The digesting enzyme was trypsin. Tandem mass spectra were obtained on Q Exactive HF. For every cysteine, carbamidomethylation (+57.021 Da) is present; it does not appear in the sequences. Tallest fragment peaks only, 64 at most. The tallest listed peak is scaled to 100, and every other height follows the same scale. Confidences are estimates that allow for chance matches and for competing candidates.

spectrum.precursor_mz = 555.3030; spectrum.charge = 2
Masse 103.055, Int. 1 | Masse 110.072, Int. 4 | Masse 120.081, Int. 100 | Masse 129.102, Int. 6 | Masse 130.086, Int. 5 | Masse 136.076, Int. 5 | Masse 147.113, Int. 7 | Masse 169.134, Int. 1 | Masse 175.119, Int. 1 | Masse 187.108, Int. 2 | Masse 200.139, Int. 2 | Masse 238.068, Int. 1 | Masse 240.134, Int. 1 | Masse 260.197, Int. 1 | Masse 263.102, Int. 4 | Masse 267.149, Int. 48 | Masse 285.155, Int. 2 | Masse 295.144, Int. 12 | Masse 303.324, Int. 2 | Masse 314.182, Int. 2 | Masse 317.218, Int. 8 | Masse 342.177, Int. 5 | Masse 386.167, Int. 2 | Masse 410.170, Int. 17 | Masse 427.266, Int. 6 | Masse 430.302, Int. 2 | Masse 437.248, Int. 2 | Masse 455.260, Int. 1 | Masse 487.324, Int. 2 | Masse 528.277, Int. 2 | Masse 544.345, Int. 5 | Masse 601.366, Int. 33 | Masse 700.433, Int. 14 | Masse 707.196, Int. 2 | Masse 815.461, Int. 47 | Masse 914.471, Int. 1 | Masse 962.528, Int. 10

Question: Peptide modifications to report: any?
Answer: Negative.

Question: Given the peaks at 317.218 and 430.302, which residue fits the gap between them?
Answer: Measured gap 113.084 versus residue mass 113.084: a match to leucine or isoleucine (L/I).

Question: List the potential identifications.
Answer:
- FFDVGGGLGIK - almost certain, 99%

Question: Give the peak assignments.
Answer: {"imm. F": 120.081, "y1-H2O": 129.102, "y1-NH3": 130.086, "y1": 147.113, "y2": 260.197, "int FD": 263.102, "a2": 267.149, "int GGGL": 285.155, "b2": 295.144, "y3": 317.218, "b3": 410.170, "y4": 430.302, "y5": 487.324, "y6": 544.345, "y7": 601.366, "y8": 700.433, "y9": 815.461, "y10": 962.528}